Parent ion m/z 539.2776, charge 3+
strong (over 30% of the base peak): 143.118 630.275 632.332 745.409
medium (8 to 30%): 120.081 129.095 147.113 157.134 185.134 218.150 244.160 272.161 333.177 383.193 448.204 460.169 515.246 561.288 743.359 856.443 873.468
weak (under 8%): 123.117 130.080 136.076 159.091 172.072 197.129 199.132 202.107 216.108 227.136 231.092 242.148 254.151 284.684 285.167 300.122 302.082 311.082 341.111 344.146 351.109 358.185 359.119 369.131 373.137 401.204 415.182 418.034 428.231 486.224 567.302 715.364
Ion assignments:
147.113,y(1)
218.150,y(2)
333.177,y(3)
448.204,y(4)
561.288,y(5)
632.332,y(6)
745.409,y(7)
873.468,y(8)
272.161,b(2)
401.204,b(3)
515.246,b(4)
630.275,b(5)
743.359,b(6)
856.443,y(8)-NH3
428.231,y(8)-H2O(2+)
254.151,b(2)-H2O
383.193,b(3)-H2O
143.118,a(1)
715.364,a(6)
242.148,internal-IQ
341.111,internal-END-H2O
344.146,internal-LDD
359.119,internal-END
415.182,internal-ALDD
460.169,internal-TEND
Peptide matches:
  [Carbamidomethyl]-ITENDIQIALDDAK 0.75
  another sequence or form 0.25

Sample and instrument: Taxon: Homo sapiens. Experimental condition: material: amniotic fluid. Proteins were subjected to digestion with trypsin. Data acquired on Orbitrap Exploris 480.